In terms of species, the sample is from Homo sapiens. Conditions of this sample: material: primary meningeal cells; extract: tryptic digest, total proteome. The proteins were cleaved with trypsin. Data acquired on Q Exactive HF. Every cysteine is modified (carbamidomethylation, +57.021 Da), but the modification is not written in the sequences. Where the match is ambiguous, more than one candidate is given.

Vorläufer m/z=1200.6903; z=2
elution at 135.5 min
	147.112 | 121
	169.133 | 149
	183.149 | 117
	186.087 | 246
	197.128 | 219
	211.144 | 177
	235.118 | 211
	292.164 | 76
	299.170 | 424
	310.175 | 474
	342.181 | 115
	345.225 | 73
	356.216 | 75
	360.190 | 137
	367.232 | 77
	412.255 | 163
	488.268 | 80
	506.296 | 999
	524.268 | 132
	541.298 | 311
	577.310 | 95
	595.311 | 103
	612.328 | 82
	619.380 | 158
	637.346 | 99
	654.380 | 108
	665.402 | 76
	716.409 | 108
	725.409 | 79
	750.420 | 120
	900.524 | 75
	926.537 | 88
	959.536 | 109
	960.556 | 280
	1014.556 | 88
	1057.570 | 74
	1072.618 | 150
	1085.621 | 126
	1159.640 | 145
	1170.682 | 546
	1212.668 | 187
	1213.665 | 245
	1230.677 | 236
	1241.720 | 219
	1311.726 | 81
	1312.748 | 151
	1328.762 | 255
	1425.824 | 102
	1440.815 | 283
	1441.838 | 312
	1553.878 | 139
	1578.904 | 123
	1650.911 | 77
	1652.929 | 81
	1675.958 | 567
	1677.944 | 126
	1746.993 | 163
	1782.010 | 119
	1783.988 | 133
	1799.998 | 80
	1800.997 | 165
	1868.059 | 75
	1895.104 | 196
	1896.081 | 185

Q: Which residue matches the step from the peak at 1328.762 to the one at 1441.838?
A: Delta = 113.076; match: leucine or isoleucine (L/I) (residue mass 113.084).

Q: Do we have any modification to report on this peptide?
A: No.

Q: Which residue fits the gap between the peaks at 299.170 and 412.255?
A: Observed 113.085, residue mass 113.084, matched to leucine or isoleucine (L/I).

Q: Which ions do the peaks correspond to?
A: {"y1": 147.112, "y2": 310.175, "y4": 506.296, "y5": 619.380, "y6": 750.420, "y8": 960.556, "y10": 1170.682, "y11": 1241.720, "y12": 1328.762, "y13": 1441.838, "y14": 1578.904, "y15": 1675.958, "y16": 1746.993, "b2": 186.087, "b3": 299.170, "b4": 412.255, "b5": 541.298, "b6": 654.380, "b9": 959.536, "b10": 1072.618, "b11": 1159.640, "b12": 1230.677, "b14": 1440.815, "b17": 1782.010, "y2-H2O": 292.164, "y12-NH3": 1311.726, "b5-NH3": 524.268, "b6-NH3": 637.346, "b12-H2O": 1212.668, "b12-NH3": 1213.665, "internal-PV-CO": 169.133, "internal-PL-CO": 183.149, "internal-PV": 197.128, "internal-PL": 211.144, "internal-PH": 235.118, "internal-PIM": 342.181, "internal-LLE": 356.216, "internal-PVY": 360.190, "internal-PLPIML": 665.402}

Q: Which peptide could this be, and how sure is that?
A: ANLLEIAPHLSAPLPIMLPVYK [firm, 99%]

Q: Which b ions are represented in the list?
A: b2, b3, b4, b5, b6, b9, b10, b11, b12, b14 and b17.

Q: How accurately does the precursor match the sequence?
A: Calculated m/z 1200.6898 implies an error of +0.4 ppm.

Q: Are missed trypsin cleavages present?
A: Zero.